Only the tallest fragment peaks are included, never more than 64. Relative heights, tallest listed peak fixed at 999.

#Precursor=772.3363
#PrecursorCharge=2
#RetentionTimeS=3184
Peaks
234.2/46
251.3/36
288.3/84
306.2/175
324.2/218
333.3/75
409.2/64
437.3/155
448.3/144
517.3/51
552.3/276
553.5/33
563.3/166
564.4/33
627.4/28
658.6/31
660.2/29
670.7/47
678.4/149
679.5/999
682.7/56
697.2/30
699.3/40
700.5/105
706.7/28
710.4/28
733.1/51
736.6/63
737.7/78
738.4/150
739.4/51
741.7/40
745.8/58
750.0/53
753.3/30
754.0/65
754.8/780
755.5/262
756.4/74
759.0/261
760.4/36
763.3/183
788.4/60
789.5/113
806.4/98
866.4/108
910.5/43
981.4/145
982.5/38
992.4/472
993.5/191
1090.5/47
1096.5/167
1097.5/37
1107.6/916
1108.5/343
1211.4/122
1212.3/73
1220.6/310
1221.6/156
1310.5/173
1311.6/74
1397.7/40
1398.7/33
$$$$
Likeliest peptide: GEHIDWQDDDVSK (99%)
Formula: C65H94N18O26
Calculated mass: 1542.6587 Da
Error: -0.4 ppm
From protein: Enhancer of mRNA-decapping protein 3 (EDC3, P39998)
Position in protein: 86-98
Species: Saccharomyces cerevisiae
Precursor neutral mass: 1542.658 Da
Order not fixed by the main ion series: G1-E2
Assigned peaks: 679.5 -> y11++; 1107.6 -> y9+; 992.4 -> y8+; 1108.5 -> y9+ isotope; 1220.6 -> y10+; 552.3 -> b5+; 324.2 -> b3+; 993.5 -> y8+ isotope; 763.3 -> precursor-H2O++; 306.2 -> b3-H2O+; 1310.5 -> b11+; 1096.5 -> b9+; 563.3 -> y5+; 1221.6 -> y10+ isotope; 437.3 -> b4+; 738.4 -> b6+; 678.4 -> y6+; 981.4 -> b8+; 448.3 -> y4+; 1211.4 -> b10+; 866.4 -> b7+; 806.4 -> y7+; 333.3 -> y3+; 1311.6 -> b11+ isotope; 1212.3 -> b10+ isotope; 788.4 -> y7-H2O+; 739.4 -> b6+ isotope; 1090.5 -> y9-NH3+; 234.2 -> y2+; 1397.7 -> b12+; 982.5 -> b8+ isotope; 1097.5 -> b9+ isotope; 553.5 -> b5+ isotope; 564.4 -> y5+ isotope; 1398.7 -> b12+ isotope; 710.4 -> a6+

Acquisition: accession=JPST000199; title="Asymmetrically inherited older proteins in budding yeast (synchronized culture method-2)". The sample was obtained from Saccharomyces cerevisiae. The study seeks yeast proteins whose older copies are preferentially retained by mother cells at division, which may contribute to replicative aging. Virgin G1 cells were grown through one synchronized cycle while newly synthesized proteins were labelled with stable-isotope amino acids; mother and daughter cells were then separated and their proteomes analysed in three datasets, each fractionated. Recorded for this sample: run type: fraction series; material: mother cells; time: one synchronized cell cycle from virgin G1 cells; fraction: 2. Digested with trypsin. Data were collected on LTQ Orbitrap. Expect fragment mass errors of up to 0.5 m/z.